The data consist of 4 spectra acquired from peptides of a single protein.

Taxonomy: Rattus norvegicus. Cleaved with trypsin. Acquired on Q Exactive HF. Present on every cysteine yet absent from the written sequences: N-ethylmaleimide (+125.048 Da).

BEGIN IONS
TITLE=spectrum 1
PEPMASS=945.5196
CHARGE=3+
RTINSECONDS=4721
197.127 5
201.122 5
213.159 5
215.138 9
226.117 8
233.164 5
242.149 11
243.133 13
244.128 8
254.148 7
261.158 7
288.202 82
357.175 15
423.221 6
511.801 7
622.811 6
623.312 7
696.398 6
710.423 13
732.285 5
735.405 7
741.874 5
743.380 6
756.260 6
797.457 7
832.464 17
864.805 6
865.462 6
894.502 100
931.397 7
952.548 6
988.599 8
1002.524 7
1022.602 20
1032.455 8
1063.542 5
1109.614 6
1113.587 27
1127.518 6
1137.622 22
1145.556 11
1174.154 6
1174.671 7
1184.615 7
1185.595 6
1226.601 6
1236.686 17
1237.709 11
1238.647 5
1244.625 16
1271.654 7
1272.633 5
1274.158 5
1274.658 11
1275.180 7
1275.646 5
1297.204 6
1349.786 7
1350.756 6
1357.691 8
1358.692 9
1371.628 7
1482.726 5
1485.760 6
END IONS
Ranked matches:
  IENMEDKATLVLQIVDKPSPPLDIR, probability 99%
Peak identities: 288.20 y2 +IR; 710.42 y6; 797.46 y7 +S; 894.50 y8 +P; 1022.60 y9 +K; 511.80 y9++; 1137.62 y10 +D; 1236.69 y11 +V; 1349.79 y12 +I; 952.55 y17++; 1174.15 y21++; 864.81 y23+++ +NM; 243.13 b2 +IE; 357.18 b3 +N; 732.29 b6 +MED; 1032.46 b9 +KAT; 1145.56 b10 +L; 1244.63 b11 +V; 622.81 b11++; 1357.69 b12 +L; 1485.76 b13 +Q; 743.38 b13++; 1274.16 b23++; 1127.52 b10-H2O; 1226.60 b11-H2O; 215.14 a2; 213.16 internal LV; 242.15 internal LQ; 244.13 internal DK; 423.22 internal PPLD; 623.31 b11++ isotope; 1274.66 b23++ isotope; 1358.69 b12 isotope

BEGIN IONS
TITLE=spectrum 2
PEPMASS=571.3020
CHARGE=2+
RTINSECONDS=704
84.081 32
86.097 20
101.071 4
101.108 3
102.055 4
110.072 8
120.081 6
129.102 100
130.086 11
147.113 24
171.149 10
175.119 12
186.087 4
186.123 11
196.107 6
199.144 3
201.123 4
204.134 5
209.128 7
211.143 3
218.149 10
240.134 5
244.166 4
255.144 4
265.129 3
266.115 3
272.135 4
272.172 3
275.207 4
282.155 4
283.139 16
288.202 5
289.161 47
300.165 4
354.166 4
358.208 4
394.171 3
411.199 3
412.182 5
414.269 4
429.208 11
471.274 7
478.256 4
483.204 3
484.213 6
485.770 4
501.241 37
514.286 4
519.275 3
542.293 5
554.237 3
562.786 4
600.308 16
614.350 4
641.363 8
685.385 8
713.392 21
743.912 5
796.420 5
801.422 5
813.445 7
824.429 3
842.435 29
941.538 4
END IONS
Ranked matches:
  NGKELVPDNR, probability 99%
Peak identities: 175.12 y1 +R; 289.16 y2 +N; 501.24 y4 +PD; 600.31 y5 +V; 713.39 y6 +L; 842.44 y7 +E; 485.77 y8++ +K; 300.17 b3 +NGK; 429.21 b4 +E; 542.29 b5 +L; 641.36 b6 +V; 272.14 y2-NH3; 484.21 y4-NH3; 824.43 y7-H2O; 282.16 b3-H2O; 283.14 b3-NH3; 411.20 b4-H2O; 412.18 b4-NH3; 272.17 a3; 562.79 precursor-NH3++; 186.12 internal GK; 84.08 K-NH3 immonium; 86.10 L/I immonium; 101.11 K immonium; 102.06 E immonium

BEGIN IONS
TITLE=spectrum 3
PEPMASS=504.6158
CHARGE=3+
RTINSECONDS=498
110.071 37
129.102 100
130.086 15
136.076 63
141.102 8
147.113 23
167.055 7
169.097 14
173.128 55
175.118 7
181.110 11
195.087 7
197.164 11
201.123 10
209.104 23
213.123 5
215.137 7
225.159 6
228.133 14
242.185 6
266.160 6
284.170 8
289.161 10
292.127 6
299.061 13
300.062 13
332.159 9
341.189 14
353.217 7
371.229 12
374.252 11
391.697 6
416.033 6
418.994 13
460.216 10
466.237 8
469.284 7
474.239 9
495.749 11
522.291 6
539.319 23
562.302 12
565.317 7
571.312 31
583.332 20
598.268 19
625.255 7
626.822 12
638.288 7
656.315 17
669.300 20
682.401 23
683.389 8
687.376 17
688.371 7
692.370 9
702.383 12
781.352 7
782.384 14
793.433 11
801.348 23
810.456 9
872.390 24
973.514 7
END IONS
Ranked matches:
  KLEPAYQVNKGHK, probability 99%
Peak identities: 147.11 y1 +K; 284.17 y2 +H; 341.19 y3 +G; 469.28 y4 +K; 583.33 y5 +N; 682.40 y6 +V; 810.46 y7 +Q; 973.51 y8 +Y; 571.31 y10++ +PA; 692.37 y12++ +LE; 242.19 b2 +KL; 371.23 b3 +E; 539.32 b5 +PA; 702.38 b6 +Y; 129.10 y1-H2O; 130.09 y1-NH3; 266.16 y2-H2O; 793.43 y7-NH3; 626.82 y11-H2O++; 225.16 b2-NH3; 353.22 b3-H2O; 522.29 b5-NH3; 332.16 internal PAY; 460.22 internal PAYQ; 110.07 H immonium; 136.08 Y immonium

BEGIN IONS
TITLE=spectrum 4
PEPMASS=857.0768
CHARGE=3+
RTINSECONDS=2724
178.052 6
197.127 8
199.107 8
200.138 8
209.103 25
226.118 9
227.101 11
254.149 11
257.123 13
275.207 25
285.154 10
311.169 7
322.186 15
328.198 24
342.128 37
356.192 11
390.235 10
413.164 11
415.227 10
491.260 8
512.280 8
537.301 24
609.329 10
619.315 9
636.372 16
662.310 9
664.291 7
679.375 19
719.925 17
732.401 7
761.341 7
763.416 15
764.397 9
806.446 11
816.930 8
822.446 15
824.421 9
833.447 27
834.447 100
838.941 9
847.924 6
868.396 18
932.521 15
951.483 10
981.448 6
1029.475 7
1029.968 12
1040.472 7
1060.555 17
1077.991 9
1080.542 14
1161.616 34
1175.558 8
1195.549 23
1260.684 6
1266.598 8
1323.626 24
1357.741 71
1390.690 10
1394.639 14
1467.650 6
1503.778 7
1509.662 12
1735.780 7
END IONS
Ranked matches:
  KASAGPPPGAPEDAGADEEWVFDKK, probability 99%
Peak identities: 275.21 y2 +KK; 390.24 y3 +D; 537.30 y4 +F; 636.37 y5 +V; 822.45 y6 +W; 951.48 y7 +E; 1080.54 y8 +E; 1195.55 y9 +D; 1266.60 y10 +A; 1323.63 y11 +G; 662.31 y11++; 1394.64 y12 +A; 1509.66 y13 +D; 1735.78 y15 +PE; 868.40 y15++; 1029.48 y19++; 1077.99 y20++ +P; 200.14 b2 +KA; 415.23 b5 +SAG; 512.28 b6 +P; 609.33 b7 +P; 763.42 b9 +PG; 834.45 b10 +A; 1060.56 b12 +PE; 1175.56 b13 +D; 806.45 a10; 199.11 internal PE-CO; 226.12 internal AGP; 227.10 internal PE; 342.13 internal PED; 413.16 internal APED; 1029.97 y19++ isotope

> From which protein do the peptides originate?
Myosin-binding protein C, cardiac-type (Mybpc3, P56741).

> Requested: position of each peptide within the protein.
KLEPAYQVNKGHK (369-381), NGKELVPDNR (580-589), KASAGPPPGAPEDAGADEEWVFDKK (692-716), IENMEDKATLVLQIVDKPSPPLDIR (1049-1073).

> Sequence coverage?
Coverage = 73/1274 residues = 6%.